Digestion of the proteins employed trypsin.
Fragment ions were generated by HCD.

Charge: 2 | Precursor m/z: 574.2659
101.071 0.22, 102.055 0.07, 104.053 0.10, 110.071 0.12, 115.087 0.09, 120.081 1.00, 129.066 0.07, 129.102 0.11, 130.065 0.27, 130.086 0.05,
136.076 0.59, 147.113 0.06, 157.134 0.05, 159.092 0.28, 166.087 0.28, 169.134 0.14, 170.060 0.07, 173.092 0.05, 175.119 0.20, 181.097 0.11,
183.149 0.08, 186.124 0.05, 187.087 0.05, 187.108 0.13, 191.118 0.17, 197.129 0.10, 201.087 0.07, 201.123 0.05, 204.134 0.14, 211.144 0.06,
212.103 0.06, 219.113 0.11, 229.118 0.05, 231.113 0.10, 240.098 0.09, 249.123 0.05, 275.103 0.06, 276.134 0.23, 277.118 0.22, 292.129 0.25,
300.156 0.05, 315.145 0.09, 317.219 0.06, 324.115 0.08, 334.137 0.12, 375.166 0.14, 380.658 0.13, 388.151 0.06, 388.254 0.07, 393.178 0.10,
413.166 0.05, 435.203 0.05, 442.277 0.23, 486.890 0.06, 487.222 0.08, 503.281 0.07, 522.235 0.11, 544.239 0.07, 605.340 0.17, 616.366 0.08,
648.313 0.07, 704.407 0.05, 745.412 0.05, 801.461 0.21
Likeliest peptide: not identified
Observed mass: 1146.517 Da